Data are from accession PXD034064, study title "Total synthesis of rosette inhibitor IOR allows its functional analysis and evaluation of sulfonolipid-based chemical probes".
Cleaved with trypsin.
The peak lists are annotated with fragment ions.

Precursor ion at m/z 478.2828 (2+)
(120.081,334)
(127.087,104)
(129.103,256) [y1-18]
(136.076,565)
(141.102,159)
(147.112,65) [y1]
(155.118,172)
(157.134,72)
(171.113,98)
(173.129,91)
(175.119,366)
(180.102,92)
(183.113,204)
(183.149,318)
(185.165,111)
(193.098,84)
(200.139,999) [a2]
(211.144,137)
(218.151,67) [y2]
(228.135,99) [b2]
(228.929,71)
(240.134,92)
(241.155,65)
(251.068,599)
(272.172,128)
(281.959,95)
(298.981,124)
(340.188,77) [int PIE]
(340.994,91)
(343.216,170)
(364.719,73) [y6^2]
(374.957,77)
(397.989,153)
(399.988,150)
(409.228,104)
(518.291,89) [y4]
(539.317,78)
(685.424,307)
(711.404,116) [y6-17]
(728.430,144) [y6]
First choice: NIPIEK[Carbamyl]AK
Match confidence: 0.65